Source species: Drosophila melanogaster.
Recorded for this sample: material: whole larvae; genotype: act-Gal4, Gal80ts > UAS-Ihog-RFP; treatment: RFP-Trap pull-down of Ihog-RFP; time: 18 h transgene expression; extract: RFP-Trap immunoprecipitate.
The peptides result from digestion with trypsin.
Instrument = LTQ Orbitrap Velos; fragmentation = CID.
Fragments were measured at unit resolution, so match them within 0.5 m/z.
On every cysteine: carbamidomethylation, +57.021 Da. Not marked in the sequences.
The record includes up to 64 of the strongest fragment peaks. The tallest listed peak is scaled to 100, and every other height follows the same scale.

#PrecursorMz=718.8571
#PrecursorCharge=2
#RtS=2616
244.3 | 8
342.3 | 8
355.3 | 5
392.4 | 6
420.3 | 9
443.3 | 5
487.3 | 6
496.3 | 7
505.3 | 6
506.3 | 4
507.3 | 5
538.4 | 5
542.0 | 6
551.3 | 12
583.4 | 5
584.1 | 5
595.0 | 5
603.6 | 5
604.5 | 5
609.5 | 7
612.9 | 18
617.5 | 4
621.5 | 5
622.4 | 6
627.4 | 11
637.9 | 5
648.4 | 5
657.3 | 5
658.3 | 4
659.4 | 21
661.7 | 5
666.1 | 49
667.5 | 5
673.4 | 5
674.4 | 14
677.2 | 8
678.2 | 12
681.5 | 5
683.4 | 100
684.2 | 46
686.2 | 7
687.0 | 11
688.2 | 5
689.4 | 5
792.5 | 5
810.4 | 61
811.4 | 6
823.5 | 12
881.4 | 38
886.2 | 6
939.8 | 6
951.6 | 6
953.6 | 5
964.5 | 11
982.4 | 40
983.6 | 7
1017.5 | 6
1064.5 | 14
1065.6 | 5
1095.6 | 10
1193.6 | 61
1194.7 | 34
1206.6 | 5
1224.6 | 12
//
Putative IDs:
1. IVEITASGDTM(+15.99)QR	secure
Modified residues: oxidation on M11
Formula: C58H101N17O23S
Monoisotopic mass: 1435.6977 Da
Intensity explained: 35%
Backbone bonds with an ion: 7 of 12
Residues whose order the peaks leave open: I1-V2, S7-G8, T10-R13
Assignments: 810.4 -> y7 | 666.1 -> y5 | 982.4 -> y9 | 881.4 -> y8 | 612.9 -> y11++ | 551.3 -> y4 | 1224.6 -> y11 | 627.4 -> b6 | 964.5 -> y9-H2O | 1095.6 -> y10 | 342.3 -> b3 | 983.6 -> y9 13C | 811.4 -> y7 13C | 538.4 -> b5-H2O | 1206.6 -> y11-H2O